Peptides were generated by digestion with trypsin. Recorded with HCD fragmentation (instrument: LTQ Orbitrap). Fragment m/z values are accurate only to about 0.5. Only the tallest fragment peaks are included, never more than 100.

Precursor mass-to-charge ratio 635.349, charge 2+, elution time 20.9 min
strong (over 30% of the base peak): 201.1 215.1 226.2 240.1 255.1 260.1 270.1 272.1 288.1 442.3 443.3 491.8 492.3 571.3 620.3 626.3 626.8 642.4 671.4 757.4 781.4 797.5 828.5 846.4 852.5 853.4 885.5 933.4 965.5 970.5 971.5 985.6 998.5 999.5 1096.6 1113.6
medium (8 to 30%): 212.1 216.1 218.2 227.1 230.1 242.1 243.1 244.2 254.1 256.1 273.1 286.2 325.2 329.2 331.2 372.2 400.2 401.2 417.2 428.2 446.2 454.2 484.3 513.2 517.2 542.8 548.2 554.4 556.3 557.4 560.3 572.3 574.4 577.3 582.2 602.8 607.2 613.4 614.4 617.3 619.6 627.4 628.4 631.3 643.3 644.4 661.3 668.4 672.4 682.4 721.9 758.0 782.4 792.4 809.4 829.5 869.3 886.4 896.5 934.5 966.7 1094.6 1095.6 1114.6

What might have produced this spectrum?
ASELARAEGIPR - 99%

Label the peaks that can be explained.
272.1 = y2; 442.3 = y4; 571.3 = y5; 642.4 = y6; 491.8 = y9(2+); 556.3 = y10(2+); 288.1 = b3; 401.2 = b4; 828.5 = b8; 885.5 = b9; 998.5 = b10; 1095.6 = b11; 254.1 = y2-H2O; 1094.6 = y10-NH3; 270.1 = b3-H2O; 454.2 = b5-H2O; 682.4 = b7-NH3; 260.1 = a3; 626.3 = precursor-H2O(2+); 643.3 = y6 13C; 829.5 = b8 13C; 886.4 = b9 13C; 999.5 = b10 13C

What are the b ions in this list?
b3, b4, b8, b9, b10 and b11.

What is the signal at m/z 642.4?
Ion y6 is the peak at m/z 642.4: the last 6 residues (AEGIPR), charge 1+.